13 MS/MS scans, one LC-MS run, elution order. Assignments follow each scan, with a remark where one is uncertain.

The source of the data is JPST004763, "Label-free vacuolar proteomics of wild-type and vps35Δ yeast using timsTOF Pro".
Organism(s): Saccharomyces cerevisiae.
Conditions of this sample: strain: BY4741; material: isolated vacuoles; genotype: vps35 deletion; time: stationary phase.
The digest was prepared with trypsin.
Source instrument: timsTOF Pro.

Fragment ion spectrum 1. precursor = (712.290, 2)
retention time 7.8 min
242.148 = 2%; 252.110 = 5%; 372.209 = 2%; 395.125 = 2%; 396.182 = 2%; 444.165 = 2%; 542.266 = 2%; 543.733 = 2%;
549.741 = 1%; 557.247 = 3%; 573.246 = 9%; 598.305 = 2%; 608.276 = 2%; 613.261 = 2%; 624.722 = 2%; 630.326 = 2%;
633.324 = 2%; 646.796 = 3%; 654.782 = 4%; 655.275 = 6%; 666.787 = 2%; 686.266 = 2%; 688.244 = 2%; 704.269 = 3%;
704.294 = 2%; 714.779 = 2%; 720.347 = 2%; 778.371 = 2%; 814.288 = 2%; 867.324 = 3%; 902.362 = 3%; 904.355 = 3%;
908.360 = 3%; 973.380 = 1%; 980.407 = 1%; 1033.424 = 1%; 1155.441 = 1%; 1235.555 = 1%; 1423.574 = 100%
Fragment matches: 867.324 = y7 | 980.407 = y8 +I | 444.165 = b4 | 557.247 = b5 +I | 1423.574 = p
Peptide: EEQGIDM[Oxidation]DVDEK - tentative, 50%

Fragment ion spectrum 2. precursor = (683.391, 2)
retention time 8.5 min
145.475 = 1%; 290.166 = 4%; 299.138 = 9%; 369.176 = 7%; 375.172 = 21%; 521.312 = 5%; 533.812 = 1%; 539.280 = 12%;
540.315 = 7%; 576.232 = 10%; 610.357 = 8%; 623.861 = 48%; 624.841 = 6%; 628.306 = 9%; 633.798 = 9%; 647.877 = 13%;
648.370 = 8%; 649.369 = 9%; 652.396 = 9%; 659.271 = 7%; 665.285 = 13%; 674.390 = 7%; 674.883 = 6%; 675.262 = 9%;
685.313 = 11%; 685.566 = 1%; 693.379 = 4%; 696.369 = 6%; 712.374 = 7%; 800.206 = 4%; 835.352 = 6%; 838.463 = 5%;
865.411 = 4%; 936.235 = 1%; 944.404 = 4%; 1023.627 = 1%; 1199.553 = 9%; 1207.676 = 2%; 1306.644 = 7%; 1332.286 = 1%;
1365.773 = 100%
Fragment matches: no ion series assigned
Peptide: no reliable match

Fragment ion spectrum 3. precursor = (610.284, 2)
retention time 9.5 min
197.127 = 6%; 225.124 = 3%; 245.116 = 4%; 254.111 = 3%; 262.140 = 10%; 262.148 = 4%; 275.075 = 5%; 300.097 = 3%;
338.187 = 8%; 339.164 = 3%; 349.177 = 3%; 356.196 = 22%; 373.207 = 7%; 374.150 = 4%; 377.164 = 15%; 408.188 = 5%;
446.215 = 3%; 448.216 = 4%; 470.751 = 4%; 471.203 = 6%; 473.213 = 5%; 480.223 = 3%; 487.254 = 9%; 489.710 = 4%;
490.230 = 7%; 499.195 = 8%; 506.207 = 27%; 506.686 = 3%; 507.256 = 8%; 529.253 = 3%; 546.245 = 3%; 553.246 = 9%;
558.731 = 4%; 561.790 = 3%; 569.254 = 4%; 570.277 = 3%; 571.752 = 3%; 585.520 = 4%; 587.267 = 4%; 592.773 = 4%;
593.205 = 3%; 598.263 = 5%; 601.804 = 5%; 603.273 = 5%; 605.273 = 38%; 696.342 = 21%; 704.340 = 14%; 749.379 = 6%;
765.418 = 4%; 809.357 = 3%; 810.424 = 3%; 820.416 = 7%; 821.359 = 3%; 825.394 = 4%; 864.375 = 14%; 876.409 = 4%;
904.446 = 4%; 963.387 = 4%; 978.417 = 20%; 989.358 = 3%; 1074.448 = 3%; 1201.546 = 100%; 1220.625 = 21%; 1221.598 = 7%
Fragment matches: 262.140 = y2 +DK | 377.164 = y3 +D | 408.188 = y7^2+ | 546.245 = y9^2+ +EF | 696.342 = b6 | 245.116 = y2-17 | 473.213 = y8-17^2+ | 1074.448 = y9-17 | 825.394 = b7-18 | 471.203 = b8-17^2+
Peptide: KEFGFSFDDK - tentative, 55%

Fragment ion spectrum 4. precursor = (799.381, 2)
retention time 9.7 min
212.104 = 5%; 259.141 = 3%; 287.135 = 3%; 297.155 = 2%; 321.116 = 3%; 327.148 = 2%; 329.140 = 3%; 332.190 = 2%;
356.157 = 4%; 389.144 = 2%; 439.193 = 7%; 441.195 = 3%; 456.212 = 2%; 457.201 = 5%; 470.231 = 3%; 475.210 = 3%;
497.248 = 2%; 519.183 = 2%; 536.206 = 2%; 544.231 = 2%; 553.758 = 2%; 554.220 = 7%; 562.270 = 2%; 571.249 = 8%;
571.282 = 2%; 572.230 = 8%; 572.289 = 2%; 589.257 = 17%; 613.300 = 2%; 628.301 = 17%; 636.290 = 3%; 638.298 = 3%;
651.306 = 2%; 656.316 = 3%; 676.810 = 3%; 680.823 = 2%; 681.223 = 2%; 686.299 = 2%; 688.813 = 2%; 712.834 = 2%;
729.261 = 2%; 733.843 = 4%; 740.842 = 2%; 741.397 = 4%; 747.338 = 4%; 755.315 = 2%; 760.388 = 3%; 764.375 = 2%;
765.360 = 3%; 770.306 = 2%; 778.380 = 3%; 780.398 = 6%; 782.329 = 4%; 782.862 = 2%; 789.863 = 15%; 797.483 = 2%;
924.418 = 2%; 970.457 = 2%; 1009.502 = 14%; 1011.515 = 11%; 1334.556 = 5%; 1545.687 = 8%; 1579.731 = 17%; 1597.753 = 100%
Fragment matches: no ion series assigned
Peptide: not identified

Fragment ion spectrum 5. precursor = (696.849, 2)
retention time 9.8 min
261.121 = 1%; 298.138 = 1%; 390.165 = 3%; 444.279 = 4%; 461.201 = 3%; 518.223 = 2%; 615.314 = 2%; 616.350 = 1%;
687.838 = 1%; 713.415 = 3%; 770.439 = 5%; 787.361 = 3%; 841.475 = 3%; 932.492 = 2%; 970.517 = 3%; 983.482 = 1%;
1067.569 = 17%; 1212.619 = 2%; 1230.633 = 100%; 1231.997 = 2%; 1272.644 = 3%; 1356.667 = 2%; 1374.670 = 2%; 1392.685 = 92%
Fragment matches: no ion series assigned
Peptide: no confident match

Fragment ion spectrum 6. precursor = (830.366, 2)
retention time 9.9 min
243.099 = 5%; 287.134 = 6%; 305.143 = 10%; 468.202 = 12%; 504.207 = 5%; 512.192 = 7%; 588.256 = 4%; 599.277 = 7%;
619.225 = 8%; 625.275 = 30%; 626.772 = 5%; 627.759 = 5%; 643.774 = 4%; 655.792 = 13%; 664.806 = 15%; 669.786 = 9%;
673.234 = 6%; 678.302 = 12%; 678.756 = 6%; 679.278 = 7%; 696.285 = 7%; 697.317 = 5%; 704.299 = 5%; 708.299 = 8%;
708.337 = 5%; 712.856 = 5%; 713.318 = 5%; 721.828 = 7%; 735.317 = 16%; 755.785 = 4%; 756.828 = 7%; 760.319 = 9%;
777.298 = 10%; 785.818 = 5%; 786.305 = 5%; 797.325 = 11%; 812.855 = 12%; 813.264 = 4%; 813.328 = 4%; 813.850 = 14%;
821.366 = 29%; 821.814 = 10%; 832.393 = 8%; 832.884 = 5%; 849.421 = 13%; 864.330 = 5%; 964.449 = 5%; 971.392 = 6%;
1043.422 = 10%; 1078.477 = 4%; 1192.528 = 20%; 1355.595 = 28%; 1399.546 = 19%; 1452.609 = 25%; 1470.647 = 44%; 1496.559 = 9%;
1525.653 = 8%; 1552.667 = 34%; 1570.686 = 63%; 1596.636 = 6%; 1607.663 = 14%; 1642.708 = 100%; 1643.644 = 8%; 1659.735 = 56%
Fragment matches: no ion series assigned
Peptide: unidentified

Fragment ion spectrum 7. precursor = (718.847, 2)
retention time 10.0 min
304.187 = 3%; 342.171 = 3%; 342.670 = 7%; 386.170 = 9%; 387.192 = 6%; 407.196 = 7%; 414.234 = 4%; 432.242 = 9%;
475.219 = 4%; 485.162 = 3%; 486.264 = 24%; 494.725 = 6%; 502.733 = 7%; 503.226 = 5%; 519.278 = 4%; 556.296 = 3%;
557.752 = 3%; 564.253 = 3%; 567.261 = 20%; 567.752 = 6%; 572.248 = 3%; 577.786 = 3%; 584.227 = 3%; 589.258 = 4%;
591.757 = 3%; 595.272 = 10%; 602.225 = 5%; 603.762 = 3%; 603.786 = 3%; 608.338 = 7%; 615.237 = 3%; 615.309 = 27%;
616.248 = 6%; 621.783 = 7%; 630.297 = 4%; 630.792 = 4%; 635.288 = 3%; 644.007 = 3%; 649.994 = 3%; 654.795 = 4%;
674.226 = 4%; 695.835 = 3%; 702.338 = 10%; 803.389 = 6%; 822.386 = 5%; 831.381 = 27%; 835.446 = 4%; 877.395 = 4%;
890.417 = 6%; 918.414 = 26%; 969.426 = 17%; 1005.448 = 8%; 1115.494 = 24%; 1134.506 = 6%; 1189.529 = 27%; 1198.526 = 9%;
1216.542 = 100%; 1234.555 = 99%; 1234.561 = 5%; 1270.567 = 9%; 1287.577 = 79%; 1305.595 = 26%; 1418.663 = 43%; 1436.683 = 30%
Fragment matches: no ion series assigned
Peptide: unidentified

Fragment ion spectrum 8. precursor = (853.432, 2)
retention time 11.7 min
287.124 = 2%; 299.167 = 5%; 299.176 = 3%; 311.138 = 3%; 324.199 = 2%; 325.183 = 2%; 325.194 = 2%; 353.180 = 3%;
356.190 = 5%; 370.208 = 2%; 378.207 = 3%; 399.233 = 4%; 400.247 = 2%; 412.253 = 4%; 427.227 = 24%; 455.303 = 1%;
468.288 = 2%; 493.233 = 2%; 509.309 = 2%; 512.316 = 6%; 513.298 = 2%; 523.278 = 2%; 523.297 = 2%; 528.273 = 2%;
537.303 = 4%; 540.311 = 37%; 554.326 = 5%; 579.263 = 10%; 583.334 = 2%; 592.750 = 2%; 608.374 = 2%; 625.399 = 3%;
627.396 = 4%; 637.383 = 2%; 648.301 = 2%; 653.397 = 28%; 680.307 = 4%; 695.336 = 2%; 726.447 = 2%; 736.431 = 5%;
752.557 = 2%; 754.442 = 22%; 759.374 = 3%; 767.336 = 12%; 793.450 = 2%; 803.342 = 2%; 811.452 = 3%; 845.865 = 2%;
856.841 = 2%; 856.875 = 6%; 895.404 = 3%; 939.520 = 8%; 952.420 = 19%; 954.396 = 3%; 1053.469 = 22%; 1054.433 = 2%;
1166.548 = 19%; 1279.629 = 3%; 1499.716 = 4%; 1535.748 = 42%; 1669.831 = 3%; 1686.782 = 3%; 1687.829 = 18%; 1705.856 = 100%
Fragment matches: no ion series assigned
Peptide: not identified

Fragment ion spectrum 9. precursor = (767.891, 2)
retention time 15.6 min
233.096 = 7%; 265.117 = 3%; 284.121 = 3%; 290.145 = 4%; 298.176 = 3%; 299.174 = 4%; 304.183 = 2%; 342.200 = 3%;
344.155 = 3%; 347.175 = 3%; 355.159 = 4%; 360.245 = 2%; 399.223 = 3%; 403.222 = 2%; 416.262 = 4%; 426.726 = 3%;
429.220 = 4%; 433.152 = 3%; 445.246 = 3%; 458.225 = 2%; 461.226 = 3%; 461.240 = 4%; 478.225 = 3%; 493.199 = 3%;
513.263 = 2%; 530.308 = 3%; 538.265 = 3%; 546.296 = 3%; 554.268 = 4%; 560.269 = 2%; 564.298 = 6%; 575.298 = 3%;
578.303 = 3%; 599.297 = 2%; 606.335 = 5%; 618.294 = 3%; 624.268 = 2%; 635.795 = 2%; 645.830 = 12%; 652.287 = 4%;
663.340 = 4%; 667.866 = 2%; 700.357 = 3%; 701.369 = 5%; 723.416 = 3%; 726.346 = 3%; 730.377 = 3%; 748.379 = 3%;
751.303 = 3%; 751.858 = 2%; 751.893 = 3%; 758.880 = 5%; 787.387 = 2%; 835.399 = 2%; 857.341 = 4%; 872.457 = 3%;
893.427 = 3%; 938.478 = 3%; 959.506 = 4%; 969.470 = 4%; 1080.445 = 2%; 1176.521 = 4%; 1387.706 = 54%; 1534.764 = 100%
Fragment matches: 645.830 = y12^2+ | 1387.706 = y13 +P | 730.377 = b7 | 700.357 = y6-18 | 787.387 = y7-18 | 538.265 = y10-17^2+ | 758.880 = p-18^2+ | 399.223 = int(PTSI) | 458.225 = int(SLEQ)
Peptide: FPPTSISSSLEQNK - speculative, 35%

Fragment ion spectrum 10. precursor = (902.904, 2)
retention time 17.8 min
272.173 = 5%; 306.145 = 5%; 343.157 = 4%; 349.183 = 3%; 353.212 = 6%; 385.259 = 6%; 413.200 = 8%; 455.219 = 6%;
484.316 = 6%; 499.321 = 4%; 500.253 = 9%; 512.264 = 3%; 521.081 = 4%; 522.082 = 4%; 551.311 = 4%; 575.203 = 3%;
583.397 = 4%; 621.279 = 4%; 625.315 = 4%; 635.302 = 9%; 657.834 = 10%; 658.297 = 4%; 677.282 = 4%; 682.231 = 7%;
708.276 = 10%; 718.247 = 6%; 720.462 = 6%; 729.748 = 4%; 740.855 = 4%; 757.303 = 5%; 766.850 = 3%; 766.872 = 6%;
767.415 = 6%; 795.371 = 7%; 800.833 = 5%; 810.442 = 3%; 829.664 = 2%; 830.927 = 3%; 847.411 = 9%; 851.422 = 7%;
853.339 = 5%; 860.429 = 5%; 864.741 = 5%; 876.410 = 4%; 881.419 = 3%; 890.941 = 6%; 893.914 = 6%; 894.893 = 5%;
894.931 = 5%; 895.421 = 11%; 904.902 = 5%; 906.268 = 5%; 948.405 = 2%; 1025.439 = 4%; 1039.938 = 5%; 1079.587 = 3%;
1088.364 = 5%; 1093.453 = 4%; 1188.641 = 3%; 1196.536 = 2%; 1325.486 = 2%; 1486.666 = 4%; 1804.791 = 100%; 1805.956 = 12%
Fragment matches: no ion series assigned
Peptide: not identified

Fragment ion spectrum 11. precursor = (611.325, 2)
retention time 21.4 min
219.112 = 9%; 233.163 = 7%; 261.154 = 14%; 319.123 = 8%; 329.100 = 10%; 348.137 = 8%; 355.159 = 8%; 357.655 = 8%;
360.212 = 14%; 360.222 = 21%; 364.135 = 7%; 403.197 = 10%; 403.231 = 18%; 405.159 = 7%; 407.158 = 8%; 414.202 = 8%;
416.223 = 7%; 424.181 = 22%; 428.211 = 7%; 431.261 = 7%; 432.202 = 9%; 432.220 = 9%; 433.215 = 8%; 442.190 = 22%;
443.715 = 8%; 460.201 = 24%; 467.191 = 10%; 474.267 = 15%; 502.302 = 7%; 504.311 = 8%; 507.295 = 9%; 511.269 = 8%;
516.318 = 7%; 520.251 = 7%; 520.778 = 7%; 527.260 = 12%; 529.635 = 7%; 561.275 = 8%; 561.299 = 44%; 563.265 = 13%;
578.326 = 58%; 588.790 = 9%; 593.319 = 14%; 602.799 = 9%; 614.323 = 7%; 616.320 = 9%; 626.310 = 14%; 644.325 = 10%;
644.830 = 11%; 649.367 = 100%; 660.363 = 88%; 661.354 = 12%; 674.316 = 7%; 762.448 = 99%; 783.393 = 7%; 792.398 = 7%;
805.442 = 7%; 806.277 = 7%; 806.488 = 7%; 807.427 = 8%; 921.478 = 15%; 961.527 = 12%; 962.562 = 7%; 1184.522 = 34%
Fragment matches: no ion series assigned
Peptide: unidentified

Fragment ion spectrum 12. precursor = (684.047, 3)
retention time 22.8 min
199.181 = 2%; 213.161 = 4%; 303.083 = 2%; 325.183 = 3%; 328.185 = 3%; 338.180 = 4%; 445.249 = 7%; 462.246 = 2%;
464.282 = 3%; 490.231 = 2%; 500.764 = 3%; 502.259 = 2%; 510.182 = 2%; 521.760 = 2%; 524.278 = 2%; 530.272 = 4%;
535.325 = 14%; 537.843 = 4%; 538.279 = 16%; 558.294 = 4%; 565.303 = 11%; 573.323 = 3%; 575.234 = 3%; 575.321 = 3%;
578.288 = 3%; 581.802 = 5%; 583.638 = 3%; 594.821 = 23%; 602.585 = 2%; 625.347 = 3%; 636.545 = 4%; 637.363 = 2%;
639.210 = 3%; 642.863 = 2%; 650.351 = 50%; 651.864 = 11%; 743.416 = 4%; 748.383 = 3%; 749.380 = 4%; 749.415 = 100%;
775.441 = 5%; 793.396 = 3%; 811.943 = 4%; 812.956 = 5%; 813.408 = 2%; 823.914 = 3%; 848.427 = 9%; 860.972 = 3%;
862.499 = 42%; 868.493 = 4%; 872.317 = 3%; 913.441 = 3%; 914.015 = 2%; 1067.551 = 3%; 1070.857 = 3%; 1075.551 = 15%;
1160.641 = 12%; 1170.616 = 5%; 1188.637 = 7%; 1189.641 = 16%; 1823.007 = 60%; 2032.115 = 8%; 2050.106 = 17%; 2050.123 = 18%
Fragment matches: no ion series assigned
Peptide: not identified

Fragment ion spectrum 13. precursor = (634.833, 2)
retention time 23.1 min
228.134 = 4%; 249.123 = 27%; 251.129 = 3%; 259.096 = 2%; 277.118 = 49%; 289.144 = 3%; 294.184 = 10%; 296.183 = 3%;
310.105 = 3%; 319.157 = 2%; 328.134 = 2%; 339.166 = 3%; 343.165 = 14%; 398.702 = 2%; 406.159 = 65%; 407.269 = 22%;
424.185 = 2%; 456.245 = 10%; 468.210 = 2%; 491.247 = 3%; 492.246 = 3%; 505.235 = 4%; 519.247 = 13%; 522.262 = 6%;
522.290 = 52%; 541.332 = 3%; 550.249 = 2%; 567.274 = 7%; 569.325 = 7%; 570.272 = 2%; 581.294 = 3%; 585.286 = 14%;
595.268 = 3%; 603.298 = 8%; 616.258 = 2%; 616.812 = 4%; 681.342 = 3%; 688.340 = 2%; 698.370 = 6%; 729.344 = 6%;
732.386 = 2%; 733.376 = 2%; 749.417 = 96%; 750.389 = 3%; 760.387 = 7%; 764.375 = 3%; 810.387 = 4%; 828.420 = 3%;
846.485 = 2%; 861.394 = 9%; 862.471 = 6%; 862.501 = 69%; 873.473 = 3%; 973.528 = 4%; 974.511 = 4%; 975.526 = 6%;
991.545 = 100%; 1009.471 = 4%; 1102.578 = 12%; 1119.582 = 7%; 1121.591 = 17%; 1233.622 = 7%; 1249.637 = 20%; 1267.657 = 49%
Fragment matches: no ion series assigned
Peptide: none found